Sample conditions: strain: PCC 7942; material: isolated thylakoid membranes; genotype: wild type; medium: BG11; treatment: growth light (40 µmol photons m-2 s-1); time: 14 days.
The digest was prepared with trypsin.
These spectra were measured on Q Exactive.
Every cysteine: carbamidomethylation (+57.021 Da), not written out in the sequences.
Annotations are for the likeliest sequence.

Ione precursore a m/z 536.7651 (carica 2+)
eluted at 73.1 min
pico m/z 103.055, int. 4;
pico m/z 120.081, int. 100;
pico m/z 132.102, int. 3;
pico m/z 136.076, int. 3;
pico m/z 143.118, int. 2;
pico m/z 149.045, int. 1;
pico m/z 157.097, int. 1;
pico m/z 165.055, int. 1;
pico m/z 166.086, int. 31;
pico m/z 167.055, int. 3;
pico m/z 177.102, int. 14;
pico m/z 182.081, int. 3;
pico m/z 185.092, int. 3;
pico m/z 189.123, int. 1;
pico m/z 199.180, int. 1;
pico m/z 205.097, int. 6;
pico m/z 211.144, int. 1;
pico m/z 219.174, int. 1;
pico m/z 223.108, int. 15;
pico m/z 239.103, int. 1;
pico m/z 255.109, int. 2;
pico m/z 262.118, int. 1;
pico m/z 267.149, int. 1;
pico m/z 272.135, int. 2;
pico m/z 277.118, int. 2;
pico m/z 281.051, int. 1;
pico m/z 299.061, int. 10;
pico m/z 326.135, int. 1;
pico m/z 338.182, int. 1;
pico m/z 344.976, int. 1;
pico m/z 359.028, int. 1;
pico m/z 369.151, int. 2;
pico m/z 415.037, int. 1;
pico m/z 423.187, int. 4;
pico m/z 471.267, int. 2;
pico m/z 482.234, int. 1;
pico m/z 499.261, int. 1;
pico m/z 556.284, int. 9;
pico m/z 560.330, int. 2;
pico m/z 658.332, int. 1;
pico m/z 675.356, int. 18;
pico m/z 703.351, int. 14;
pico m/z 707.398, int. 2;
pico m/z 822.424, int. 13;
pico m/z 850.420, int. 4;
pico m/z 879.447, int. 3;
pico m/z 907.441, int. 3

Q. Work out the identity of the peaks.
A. y1 +F at 166.086; y2 +G at 223.108; b2 +DR at 272.135; b5 +GGI at 499.261; b6 +G at 556.284; b7 +F at 703.351; b8 +F at 850.420; b9 +G at 907.441; y2-H2O at 205.097; b2-NH3 at 255.109; b4-NH3 at 369.151; b5-NH3 at 482.234; a5 at 471.267; a7 at 675.356; a8 at 822.424; a9 at 879.447; imm(F) at 120.081

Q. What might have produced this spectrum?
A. DRGGIGFFGF
Confidence: near certain, 99%
Alternatives: none close